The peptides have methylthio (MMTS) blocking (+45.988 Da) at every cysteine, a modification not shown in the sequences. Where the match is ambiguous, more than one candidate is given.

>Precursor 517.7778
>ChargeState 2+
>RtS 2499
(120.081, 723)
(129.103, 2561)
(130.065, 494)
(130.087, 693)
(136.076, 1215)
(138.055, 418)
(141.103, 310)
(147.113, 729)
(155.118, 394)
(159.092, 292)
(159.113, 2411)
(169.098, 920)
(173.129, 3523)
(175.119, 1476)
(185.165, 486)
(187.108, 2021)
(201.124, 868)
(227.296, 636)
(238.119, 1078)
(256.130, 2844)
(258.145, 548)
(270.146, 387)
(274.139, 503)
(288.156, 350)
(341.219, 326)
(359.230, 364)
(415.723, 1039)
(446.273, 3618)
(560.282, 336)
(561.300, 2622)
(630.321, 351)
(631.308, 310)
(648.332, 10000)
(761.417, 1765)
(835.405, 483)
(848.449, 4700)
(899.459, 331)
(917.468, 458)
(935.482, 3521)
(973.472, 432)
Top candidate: VSSISN[Deamidated]GTIR (0.99)
Modified residues: deamidation on N6
Formula: C42H75N13O17
Calculated monoisotopic mass: 1033.5404 Da
Mass error: +0.6 ppm
Explained intensity: 77%
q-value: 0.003
Neutral mass: 1033.541 Da
Order not shown by the fragments: G7-I9
What each peak is: 159.113 (a(2)), 169.098 (b(2)-H2O), 173.129 (int. SI-CO), 175.119 (y(1)), 187.108 (b(2)), 201.124 (int. SI), 256.130 (b(3)-H2O), 270.146 (int. SSI-H2O), 274.139 (b(3)), 288.156 (int. SSI), 415.723 (y(8)-H2O++), 446.273 (y(4)), 561.300 (y(5)), 630.321 (y(6)-H2O), 631.308 (y(6)-NH3), 648.332 (y(6)), 761.417 (y(7)), 848.449 (y(8)), 917.468 (y(9)-H2O), 935.482 (y(9))

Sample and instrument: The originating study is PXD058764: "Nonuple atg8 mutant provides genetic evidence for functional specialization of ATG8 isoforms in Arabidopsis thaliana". Sample from Arabidopsis thaliana. Sample conditions: strain: Col-0; material: seedlings, 7-day-old; extract: streptavidin pull-down of biotinylated proteins, on-bead trypsin digest. Digestion was done with trypsin. Acquired on Orbitrap Exploris 480 with HCD.